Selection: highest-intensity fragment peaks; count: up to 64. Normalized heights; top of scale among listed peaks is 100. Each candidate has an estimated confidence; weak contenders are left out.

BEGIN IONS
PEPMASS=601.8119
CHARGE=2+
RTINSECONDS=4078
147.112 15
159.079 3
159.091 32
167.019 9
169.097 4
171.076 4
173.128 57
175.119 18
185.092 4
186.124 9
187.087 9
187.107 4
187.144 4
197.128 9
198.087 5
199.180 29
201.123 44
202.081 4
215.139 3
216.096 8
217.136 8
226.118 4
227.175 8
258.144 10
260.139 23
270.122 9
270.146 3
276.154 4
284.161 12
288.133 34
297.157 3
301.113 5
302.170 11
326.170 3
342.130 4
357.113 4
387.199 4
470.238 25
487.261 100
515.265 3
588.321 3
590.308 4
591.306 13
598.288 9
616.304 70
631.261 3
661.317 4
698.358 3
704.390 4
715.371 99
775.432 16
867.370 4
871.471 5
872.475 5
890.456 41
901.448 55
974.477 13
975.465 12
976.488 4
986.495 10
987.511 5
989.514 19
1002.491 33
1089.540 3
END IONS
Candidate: SLTWVEPAGSR
Estimated confidence: almost certain
Modified residues: none; Monoisotopic mass: 1201.6091 Da; Explained intensity: 68%; Protein: von Willebrand factor A domain containing 5B2 (Vwa5b2, D4A7U5); Protein's organism: Rattus norvegicus; Neutral mass: 1201.609 Da; Stretches of unproven order: S1-L2, P7-S10
Matched peaks: 159.091 -> imm W, 169.097 -> internal PA, 173.128 -> a2, 175.119 -> y1, 187.144 -> internal LT-CO, 197.128 -> internal LT-H2O, 198.087 -> internal AGS-H2O, 201.123 -> b2, 215.139 -> internal LT, 216.096 -> internal AGS, 226.118 -> internal PAG, 260.139 -> internal TW-CO, 270.122 -> internal TW-H2O, 284.161 -> b3-H2O, 288.133 -> internal TW, 302.170 -> b3, 326.170 -> internal VEP, 387.199 -> internal TWV, 470.238 -> b4-H2O, 487.261 -> y5, 598.288 -> y6-H2O, 616.304 -> y6, 715.371 -> y7, 901.448 -> y8, 1002.491 -> y9

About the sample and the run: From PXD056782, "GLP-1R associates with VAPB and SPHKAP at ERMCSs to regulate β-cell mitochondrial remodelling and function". This one is from Rattus norvegicus. Sample conditions: material: beta cell line (insulinoma cells); extract: anti-FLAG co-immunoprecipitate, on-bead tryptic digest. The enzyme used for digestion was trypsin. Peptides were fragmented with HCD and the spectra were recorded on Q Exactive.